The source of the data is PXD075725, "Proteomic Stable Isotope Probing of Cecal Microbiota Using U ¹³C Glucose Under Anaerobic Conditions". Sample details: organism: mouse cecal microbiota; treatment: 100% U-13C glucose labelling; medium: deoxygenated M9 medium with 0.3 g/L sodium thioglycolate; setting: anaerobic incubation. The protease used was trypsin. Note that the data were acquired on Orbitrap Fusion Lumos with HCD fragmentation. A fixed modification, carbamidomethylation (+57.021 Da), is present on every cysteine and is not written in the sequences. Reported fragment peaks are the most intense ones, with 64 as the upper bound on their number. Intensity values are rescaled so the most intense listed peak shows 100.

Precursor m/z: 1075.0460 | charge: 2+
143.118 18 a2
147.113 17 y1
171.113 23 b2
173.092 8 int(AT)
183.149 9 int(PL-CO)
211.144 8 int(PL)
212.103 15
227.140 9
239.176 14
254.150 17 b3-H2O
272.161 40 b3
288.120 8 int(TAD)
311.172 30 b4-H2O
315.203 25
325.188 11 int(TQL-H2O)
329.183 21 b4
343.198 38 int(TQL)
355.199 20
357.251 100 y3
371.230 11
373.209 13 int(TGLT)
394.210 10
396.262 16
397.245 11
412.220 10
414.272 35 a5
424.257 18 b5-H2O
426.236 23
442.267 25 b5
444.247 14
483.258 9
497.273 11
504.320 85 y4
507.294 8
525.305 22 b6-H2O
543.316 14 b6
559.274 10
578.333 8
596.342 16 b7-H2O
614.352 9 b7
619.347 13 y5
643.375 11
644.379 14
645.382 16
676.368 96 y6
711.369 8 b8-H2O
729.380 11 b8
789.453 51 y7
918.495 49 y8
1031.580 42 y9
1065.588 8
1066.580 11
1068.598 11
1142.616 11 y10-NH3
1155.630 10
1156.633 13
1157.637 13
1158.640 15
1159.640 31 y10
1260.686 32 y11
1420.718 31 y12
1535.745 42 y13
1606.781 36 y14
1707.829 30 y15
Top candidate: VATGLTADCTQLEIGDFPLK
Estimated confidence: 99%
Formula: C94H153N23O32S
Calculated mass: 2148.0773 Da
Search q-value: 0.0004
Neutral mass: 2148.077 Da
Order not fixed by the main ion series: V1-A2, P18-L19